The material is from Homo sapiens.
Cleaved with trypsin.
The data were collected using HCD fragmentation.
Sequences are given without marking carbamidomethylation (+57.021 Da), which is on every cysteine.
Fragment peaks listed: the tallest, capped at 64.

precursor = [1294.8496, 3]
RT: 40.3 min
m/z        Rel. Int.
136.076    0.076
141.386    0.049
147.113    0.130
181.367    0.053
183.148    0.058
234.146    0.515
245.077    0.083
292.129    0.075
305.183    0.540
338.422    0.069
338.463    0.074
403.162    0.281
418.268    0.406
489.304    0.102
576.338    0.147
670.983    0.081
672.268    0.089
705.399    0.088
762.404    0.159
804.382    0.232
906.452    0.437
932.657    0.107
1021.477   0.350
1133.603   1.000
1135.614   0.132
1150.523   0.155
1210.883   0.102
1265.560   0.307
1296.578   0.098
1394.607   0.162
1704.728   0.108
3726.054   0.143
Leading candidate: EYQANDSDSDGPILYTDDEDEDEDEDGSGESALASK picked at isotope +1, likely, 80% or EYQAN(+0.98)DSDSDGPILYTDDEDEDEDEDGSGESALASK, unlikely, 5%
The extra dalton could be deamidation or an isotope peak.
Protein: Phosphatase and actin regulator 2 (PHACTR2, O75167)
Neutral mass: 3881.527 Da (M+1 peak)
Ion assignments for the leading candidate: immonium Y = 136.076, y1 = 147.113, y2 = 234.146, internal DE = 245.077, internal YQ = 292.129, y3 = 305.183, b3-H2O = 403.162, y4 = 418.268, y5 = 489.304, y6 = 576.338, y8 = 762.404, y10 = 906.452, y11 = 1021.477, y12 = 1150.523, y13 = 1265.560, y14 = 1394.607